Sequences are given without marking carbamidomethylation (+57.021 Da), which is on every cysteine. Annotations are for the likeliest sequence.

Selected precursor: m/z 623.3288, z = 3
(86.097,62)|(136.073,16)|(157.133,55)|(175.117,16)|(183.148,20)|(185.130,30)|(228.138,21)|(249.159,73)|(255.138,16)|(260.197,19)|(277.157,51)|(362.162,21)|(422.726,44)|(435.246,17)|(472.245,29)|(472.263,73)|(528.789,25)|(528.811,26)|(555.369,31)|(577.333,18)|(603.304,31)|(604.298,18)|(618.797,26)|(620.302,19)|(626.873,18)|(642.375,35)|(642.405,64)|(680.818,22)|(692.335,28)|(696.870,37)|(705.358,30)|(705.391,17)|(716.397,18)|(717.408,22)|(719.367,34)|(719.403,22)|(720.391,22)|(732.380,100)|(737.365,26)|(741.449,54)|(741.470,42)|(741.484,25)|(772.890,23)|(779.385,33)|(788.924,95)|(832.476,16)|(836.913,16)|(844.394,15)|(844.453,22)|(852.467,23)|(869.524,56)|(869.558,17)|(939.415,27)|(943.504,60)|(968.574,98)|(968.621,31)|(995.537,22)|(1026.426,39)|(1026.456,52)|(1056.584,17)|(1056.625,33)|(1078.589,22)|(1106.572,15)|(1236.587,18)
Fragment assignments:
175.117  y1 +R
943.504  y8
472.263  y8²⁺
1056.584  y9 +L
528.789  y9²⁺
696.870  y12²⁺ +QHA
604.298  b5
362.162  b3-NH3
86.097  immonium L/I
136.073  immonium Y
Peptide call: SKYPQHALALRGQQDR (90%)
Mods: none; Elemental formula: C80H130N28O24; Theoretical neutral mass: 1866.9813 Da; Error: -8.9 ppm; Explained intensity: 16%; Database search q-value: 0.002; Organism: Homo sapiens; Measured neutral mass: 1866.965 Da; Order not fixed by the main ion series: S1-P4, H6-A7, A9-D15

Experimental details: Sample origin: Homo sapiens. Conditions of this sample: material: induced pluripotent stem cells; strain: 32R1-P32. Digestion enzyme: trypsin. Measured on TripleTOF 5600.